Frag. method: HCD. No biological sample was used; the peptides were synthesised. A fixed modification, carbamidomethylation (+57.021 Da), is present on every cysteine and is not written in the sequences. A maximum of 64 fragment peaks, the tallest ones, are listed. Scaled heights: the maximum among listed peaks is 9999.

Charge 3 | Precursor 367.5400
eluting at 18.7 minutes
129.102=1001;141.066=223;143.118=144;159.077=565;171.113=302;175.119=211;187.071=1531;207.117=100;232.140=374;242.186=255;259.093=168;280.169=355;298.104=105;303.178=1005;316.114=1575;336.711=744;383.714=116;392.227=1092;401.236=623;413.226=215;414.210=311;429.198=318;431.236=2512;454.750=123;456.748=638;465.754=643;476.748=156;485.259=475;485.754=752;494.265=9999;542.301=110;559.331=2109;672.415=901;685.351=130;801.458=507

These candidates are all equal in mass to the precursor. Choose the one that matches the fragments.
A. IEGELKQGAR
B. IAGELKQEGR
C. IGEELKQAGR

IGEELKQAGR, option C. The number of matched b and y ions is 11 for A, 3 for B and 14 for C.

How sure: 0.99
Ion assignments:
494.265	y9^2
431.236	y4
559.331	y5
316.114	internal GEE
187.071	internal GE
392.227	y7-18^2
303.178	y3
672.415	y6
485.754	y9-17^2
336.711	y6^2
465.754	y8^2
456.748	y8-18^2
401.236	y7^2
159.077	internal GE-28
801.458	y7
485.259	y9-18^2
232.140	y2
280.169	y5^2
429.198	b4
414.210	y4-17
171.113	b2
242.186	internal LK
413.226	y4-18
175.119	y1
259.093	internal EE
143.118	a2
454.750	b9-18^2
542.301	y5-17
298.104	internal GEE-18